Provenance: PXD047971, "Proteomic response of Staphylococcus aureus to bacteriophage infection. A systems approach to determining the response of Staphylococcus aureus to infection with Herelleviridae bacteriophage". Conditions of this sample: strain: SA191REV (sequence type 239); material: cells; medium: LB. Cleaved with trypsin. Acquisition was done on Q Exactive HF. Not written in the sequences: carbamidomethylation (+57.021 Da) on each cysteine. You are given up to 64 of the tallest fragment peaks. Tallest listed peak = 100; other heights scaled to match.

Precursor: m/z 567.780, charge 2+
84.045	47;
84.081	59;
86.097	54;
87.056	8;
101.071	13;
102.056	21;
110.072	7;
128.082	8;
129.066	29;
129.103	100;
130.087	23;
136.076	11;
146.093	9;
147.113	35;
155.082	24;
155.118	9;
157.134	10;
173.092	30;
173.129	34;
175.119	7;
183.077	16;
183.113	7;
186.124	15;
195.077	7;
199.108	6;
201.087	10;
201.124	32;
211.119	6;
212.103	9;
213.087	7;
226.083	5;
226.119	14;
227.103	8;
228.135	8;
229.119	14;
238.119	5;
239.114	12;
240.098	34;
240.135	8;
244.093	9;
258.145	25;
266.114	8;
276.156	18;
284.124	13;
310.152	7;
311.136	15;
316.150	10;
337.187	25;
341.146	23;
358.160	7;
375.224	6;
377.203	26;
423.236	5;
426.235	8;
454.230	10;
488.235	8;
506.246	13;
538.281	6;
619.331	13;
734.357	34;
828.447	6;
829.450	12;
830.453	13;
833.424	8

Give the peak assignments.
y1 at 147.113 | y2 at 276.156 | y3 at 377.203 | y4 at 506.246 | y5 at 619.331 | y6 at 734.357 | y7 at 833.424 | b2 at 201.087 | y1-H2O at 129.103 | y1-NH3 at 130.087 | y2-H2O at 258.145 | y4-H2O at 488.235 | b2-H2O at 183.077 | b3-H2O at 284.124 | a1 at 102.056 | a2 at 173.092 | internal-TVD at 316.150 | internal-DIE at 358.160 | imm(E-H2O) at 84.045 | imm(K-NH3) at 84.081 | imm(L/I) at 86.097

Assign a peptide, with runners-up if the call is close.
1. EATVDIETEK (secure)

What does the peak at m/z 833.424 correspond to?
m/z 833.424 represents y7, namely the last 7 residues (VDIETEK), charge 1+.